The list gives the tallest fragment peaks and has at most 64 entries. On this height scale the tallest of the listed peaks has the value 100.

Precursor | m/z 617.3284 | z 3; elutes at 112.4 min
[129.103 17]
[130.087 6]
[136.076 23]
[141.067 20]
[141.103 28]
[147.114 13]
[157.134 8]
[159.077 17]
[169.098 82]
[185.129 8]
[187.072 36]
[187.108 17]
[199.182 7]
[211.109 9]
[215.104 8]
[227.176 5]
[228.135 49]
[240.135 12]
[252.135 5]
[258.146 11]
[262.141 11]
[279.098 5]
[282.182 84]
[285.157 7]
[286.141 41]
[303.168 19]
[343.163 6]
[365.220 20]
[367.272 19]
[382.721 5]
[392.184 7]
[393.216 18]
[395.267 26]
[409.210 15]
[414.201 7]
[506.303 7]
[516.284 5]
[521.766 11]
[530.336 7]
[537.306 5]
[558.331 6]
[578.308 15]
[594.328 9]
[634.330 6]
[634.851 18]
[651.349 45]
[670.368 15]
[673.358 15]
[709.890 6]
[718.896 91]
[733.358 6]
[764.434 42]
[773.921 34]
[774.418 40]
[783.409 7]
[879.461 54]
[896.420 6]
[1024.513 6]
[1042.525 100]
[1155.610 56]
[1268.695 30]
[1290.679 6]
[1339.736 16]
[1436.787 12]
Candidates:
- ADVQPALLYDLGGKFDK	probable, 85%
- ADVQPAILYDLGGKFDK	unlikely, 15%
Leucine and isoleucine cannot be told apart here.
Mods: none; Measured neutral mass: 1848.963 Da; Residues whose order the peaks leave open: A1-D2
Annotated peaks, assuming the first: y(1)-H2O (129.103) | y(1)-NH3 (130.087) | immonium Y (136.076) | int. PA-CO (141.103) | y(1) (147.114) | int. AL-CO (157.134) | a(2) (159.077) | int. PA (169.098) | int. AL (185.129) | b(2) (187.072) | int. DV-CO (187.108) | int. LL-CO (199.182) | int. DV (215.104) | int. LL (227.176) | int. VQ (228.135) | a(3) (258.146) | y(2) (262.141) | int. YD (279.098) | int. PAL (282.182) | b(3) (286.141) | int. DVQ (343.163) | y(7)++ (382.721) | y(3)-NH3 (392.184) | int. PALL (395.267) | y(3) (409.210) | b(4) (414.201) | y(9)++ (521.766) | y(4) (537.306) | int. PALLY (558.331) | y(10)++ (578.308) | y(5) (594.328) | y(11)++ (634.851) | y(6) (651.349) | y(12)++ (670.368) | int. PALLYD (673.358) | y(13)-H2O++ (709.890) | y(13)++ (718.896) | y(7) (764.434) | y(14)-H2O++ (773.921) | y(14)-NH3++ (774.418) | y(8) (879.461) | y(9)-H2O (1024.513) | y(9) (1042.525) | y(10) (1155.610) | y(11) (1268.695) | y(12) (1339.736) | y(13) (1436.787)

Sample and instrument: The protease here was trypsin. Run on Q Exactive.